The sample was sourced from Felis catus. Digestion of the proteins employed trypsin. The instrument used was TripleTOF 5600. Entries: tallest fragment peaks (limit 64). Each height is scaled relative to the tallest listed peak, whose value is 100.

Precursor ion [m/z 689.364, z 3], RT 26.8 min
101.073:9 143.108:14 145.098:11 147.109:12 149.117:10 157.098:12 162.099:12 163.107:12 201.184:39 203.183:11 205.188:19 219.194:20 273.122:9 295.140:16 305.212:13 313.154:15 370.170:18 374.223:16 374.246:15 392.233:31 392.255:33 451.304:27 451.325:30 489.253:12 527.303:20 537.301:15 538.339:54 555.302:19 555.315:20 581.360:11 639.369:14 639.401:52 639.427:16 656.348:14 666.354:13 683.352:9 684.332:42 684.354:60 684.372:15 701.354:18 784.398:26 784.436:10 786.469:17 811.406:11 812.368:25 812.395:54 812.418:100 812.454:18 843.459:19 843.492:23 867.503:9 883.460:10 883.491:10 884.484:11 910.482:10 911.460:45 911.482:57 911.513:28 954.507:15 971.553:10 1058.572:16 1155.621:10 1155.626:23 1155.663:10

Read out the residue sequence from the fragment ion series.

Neutral precursor mass: 2065.070 Da, from m/z 689.364 at charge 3+.

In the y series, reading runs from the C-terminus and begins at water plus a proton (19.018):
y1 451.325: +432.307 = K(+304.21)
y3 639.401: +188.076 = a gap (could be G + M, or S + T, in either order)
y4 786.469: +147.068 = F
y5 843.492: +57.023 = G
y6 971.553: +128.061 = Q
y7 1058.572: +87.019 = S
y8 1155.626: +97.054 = P
Difference between MH+ and the last y ion: 910.45 = a gap, not read here

b series from the N-terminal end, starting value H+ (1.007):
b2 555.315: +554.308 = a gap (could be S + Y, after taking off the terminal +304.21, in either order)
b3 684.354: +129.039 = E
b4 812.418: +128.064 = Q
b5 911.482: +99.064 = V

Together the steps give <554.308>EQVPSQGF<188.076>K[iTRAQ8plex], with each open stretch written as its mass.

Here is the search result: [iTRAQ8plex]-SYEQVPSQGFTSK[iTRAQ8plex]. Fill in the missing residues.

554.308 Da is [iTRAQ8plex]-SY, whose residues add up to 554.301.
188.076 Da is TS, whose residues add up to 188.080.
The peptide's calculated mass is 2065.094 Da.

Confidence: firm
Peak labels: 273.122 -> int(SQG), 295.140 -> int(PSQ-18), 305.212 -> whole tag, 313.154 -> int(PSQ), 451.325 -> y(1), 537.301 -> b(2)-18, 555.315 -> b(2), 639.401 -> y(3), 684.354 -> b(3), 786.469 -> y(4), 812.418 -> b(4), 843.492 -> y(5), 883.491 -> a(5), 911.482 -> b(5), 971.553 -> y(6), 1058.572 -> y(7), 1155.626 -> y(8)